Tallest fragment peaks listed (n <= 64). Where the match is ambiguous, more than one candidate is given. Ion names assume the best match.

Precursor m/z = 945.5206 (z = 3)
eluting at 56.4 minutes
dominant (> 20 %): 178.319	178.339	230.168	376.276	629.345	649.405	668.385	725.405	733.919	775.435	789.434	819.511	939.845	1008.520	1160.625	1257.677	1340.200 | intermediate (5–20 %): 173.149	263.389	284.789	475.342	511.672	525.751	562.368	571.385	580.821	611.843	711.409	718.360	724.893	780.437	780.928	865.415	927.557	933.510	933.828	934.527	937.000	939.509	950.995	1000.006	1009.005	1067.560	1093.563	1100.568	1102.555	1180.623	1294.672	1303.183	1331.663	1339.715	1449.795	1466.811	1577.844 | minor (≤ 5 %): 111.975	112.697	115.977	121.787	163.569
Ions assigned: y1 (376.28); y2 (475.34); y3 (562.37); y4 (649.41); y6 (819.51); y7 (934.53); y9 (1160.63); y9++ (580.82); y10 (1257.68); y10++ (629.35); b5 (718.36); b6 (865.42); b7++ (611.84); b8++ (668.39); b9 (1449.80); b9++ (725.41); b10 (1577.84); b10++ (789.43); b13++ (951.00); b14++ (1008.52); b16++ (1093.56); b18++ (1180.62); b10-H2O++ (780.44); b10-NH3++ (780.93); b14-NH3++ (1000.01); precursor-H2O+++ (939.51); precursor-NH3+++ (939.85); tag ion (230.17)
What it could be:
* [+229.1629]-TGSNEFK[+229.1629]LNQPPEDGISSVK[+229.1629] (high, 99%)
Modifications: a TMT 6/10/11-plex tag on the N-terminus, a TMT 6/10/11-plex tag on K7 and a TMT 6/10/11-plex tag on K20
Calculated monoisotopic mass: 2833.5430 Da
Bonds covered: 13 of 19
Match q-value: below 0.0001
Source protein: Mitotic checkpoint protein BUB3 (BUB3, O43684)
Residues: 2-21
Species: Homo sapiens
Order taken from the database: T1-E5, P12-E13, G15-I16

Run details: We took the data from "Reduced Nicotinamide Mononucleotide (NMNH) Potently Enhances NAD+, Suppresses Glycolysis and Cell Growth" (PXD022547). organism=Homo sapiens. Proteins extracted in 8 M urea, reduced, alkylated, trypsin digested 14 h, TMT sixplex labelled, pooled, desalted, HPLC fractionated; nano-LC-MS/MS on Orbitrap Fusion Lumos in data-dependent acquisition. Recorded for this sample: material: cultured cells. Protease: trypsin. Mass spectrometer: Orbitrap Fusion Lumos. Fragmentation method: HCD.